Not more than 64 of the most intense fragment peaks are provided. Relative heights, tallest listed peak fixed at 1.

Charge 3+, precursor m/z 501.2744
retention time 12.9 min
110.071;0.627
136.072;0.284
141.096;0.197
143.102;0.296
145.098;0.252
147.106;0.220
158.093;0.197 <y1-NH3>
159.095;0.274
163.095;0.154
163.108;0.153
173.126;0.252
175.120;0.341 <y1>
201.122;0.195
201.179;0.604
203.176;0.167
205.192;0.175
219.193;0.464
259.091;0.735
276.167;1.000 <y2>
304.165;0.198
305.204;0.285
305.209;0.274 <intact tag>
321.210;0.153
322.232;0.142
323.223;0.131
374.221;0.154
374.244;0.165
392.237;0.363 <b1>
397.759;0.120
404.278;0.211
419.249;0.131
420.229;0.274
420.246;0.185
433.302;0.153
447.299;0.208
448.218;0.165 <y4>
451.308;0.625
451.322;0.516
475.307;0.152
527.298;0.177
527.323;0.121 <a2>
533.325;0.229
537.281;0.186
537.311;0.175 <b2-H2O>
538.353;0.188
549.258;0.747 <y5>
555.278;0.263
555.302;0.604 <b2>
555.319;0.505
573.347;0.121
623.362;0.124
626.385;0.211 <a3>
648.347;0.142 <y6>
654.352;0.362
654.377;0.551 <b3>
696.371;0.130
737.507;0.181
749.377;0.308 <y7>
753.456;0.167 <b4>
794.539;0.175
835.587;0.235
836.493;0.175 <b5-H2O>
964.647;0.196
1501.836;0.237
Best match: (+304.21)-SYVVTVTGDTR - 99%
Mods: an iTRAQ 8-plex tag on the N-terminus
Chemical formula: C58[13C]7H108N17[15N]O22
Precursor error: -5.1 ppm
Matched intensity: 31%
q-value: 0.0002
Residues whose order the peaks leave open: G8-D9

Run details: The sample was sourced from Arachis hypogaea. Sample details: run type: fraction series; material: shell; extract: high-pH reversed-phase peptide fraction; itraq channels: mixed treatment conditions. The digesting enzyme was trypsin. Instrument for these spectra: TripleTOF 5600.